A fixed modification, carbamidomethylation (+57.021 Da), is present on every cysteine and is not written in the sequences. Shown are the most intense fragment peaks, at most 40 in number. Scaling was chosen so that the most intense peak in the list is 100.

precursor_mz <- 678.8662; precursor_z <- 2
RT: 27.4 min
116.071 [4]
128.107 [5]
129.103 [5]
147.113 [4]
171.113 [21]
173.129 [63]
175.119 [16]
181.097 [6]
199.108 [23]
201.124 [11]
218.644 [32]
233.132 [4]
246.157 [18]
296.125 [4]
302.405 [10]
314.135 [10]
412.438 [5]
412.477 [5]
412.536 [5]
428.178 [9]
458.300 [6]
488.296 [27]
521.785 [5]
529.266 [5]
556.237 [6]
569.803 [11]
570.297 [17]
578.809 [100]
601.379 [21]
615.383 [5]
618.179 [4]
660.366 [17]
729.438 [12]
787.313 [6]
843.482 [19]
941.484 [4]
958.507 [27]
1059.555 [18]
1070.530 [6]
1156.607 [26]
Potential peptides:
1) SIPTDNQIK[GG]AR (confidence 99%)
Chemical formula: C56H97N19O20
Matched intensity: 78%
Cleavages seen: 9 of 10
Taxon: Homo sapiens
Order not fixed by the main ion series: S1-I2
Peak labels: 175.12 y1, 246.16 y2, 488.30 y3, 601.38 y4, 729.44 y5, 843.48 y6, 958.51 y7, 1059.56 y8, 1156.61 y9, 578.81 y9++, 201.12 b2, 941.48 y7-NH3, 569.80 y9-H2O++, 570.30 y9-NH3++, 173.13 a2, 171.11 internal PT-CO, 181.10 internal PT-H2O, 199.11 internal PT, 296.13 internal PTD-H2O, 314.14 internal PTD, 428.18 internal PTDN, 556.24 internal PTDNQ

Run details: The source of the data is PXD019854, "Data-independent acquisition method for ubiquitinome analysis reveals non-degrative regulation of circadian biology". The biological material was derived from Homo sapiens. Recorded for this sample: strain: U2OS; material: cells; treatment: MG132 (proteasome inhibitor); dose: 10 µM; time: 4 h; medium: DMEM with 10% fetal bovine serum; extract: diGly (K-ε-GG) antibody enrichment; fraction: pool P1. Digestion was done with trypsin. For these measurements the instrument was Q Exactive and fragmentation was done by HCD.